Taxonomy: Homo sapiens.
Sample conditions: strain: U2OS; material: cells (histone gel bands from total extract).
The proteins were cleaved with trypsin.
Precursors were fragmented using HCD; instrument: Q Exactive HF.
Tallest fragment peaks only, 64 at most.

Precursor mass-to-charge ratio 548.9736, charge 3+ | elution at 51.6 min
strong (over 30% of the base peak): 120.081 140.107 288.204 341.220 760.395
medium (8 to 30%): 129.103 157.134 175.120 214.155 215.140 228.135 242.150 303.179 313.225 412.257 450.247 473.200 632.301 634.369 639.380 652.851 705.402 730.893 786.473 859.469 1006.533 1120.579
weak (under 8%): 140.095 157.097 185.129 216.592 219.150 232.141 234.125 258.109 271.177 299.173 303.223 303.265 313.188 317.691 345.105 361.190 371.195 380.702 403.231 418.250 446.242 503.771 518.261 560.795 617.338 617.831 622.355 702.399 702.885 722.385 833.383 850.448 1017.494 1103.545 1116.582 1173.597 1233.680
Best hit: K(prop)GVAINFVKNDDIR
Est. probability: 70%
Alternative assignments: (prop)-KGVAINFVKNDDIR, 15%
Source protein: Eukaryotic initiation factor 4A-III (EIF4A3, P38919); Neutral mass: 1643.899 Da
Fragment matches, taking the likeliest candidate: 175.12 -> y1, 288.20 -> y2, 403.23 -> y3, 518.26 -> y4, 632.30 -> y5, 760.40 -> y6, 380.70 -> y6++, 859.47 -> y7, 1006.53 -> y8, 503.77 -> y8++, 1120.58 -> y9, 560.80 -> y9++, 1233.68 -> y10, 617.34 -> y10++, 652.85 -> y11++, 702.40 -> y12++, 730.89 -> y13++, 242.15 -> b2, 341.22 -> b3, 412.26 -> b4, 639.38 -> b6, 271.18 -> y2-NH3, 1103.55 -> y9-NH3, 722.39 -> y13-NH3++, 622.36 -> b6-NH3, 157.13 -> a1, 214.16 -> a2, 313.23 -> a3, 129.10 -> internal GV-CO, 157.10 -> internal GV, 185.13 -> internal AI, 228.14 -> internal IN, 299.17 -> internal AIN, 345.11 -> internal NDD, 361.19 -> internal NFV, 446.24 -> internal AINF, 473.20 -> internal KNDD, 120.08 -> immonium F